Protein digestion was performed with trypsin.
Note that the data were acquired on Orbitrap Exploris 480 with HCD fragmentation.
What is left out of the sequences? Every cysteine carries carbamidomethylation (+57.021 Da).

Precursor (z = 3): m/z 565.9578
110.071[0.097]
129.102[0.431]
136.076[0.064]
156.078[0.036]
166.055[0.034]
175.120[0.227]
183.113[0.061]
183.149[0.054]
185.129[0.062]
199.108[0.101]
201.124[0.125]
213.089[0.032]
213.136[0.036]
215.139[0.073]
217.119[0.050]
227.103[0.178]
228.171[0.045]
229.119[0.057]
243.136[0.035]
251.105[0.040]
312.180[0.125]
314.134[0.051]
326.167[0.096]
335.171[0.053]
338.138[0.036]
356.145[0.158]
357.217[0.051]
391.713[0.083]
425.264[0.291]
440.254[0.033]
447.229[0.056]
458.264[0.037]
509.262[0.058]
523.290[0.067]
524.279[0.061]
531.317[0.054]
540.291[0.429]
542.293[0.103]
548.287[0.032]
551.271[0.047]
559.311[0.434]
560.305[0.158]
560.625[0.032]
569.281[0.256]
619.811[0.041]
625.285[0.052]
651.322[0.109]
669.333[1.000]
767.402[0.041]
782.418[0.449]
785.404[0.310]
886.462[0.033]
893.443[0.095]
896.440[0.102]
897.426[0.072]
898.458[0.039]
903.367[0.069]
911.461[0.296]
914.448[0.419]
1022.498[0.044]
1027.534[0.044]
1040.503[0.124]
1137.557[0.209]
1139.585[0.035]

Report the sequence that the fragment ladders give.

For the precursor at m/z 565.9578 in charge state 3+, the neutral mass is 1694.852 Da.

y ions: C-terminus first, starting mass water plus a proton (19.018):
y1 175.120: +156.102 = R
y2 312.180: +137.060 = H
y3 425.264: +113.084 = L/I
y4 540.291: +115.027 = D
y5 669.333: +129.042 = E
y6 782.418: +113.085 = L/I
y7 911.461: +129.043 = E
y8 1040.503: +129.042 = E
y9 1137.557: +97.054 = P
Subtracting the last y ion from MH+: 558.30 = an unresolved gap

Take a proton (1.007) as the start and read the b series from the N-terminus:
b2 228.171: +227.164 = a gap that could be K + V
b3 357.217: +129.046 = E
b4 458.264: +101.047 = T
b5 559.311: +101.047 = T
b7 785.404: +226.093 = a gap that could be E + P
b8 914.448: +129.044 = E
b9 1027.534: +113.086 = L/I

These singly charged ions give only part of the sequence: <227.164>ETTPEELEDLHR. L stands for leucine or isoleucine, which have the same mass.

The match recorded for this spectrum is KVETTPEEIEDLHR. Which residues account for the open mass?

227.164 = KV (calculated 227.163)
Its calculated mass is 1694.848 Da, and the precursor gives 1694.852.

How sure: 0.99
Peak identities: 110.07 [imm(H)] | 175.12 [y1+] | 199.11 [internal TP] | 201.12 [internal VE-CO] | 213.14 [y3++] | 215.14 [internal EI-CO] | 227.10 [internal PE] | 228.17 [b2+] | 229.12 [internal VE] | 243.14 [internal EI] | 312.18 [y2+] | 326.17 [y5-H2O++] | 335.17 [y5++] | 338.14 [internal PEE-H2O] | 356.15 [internal PEE] | 357.22 [b3+] | 391.71 [y6++] | 425.26 [y3+] | 440.25 [b4-H2O+] | 447.23 [y7-H2O++] | 458.26 [b4+] | 531.32 [a5+] | 540.29 [y4+] | 559.31 [b5+] | 569.28 [y9++] | 619.81 [y10++] | 651.32 [y5-H2O+] | 669.33 [y5+] | 767.40 [b7-H2O+] | 782.42 [y6+] | 785.40 [b7+] | 893.44 [y7-H2O+] | 896.44 [b8-H2O+] | 897.43 [b8-NH3+] | 911.46 [y7+] | 914.45 [b8+] | 1022.50 [y8-H2O+] | 1027.53 [b9+] | 1040.50 [y8+] | 1137.56 [y9+]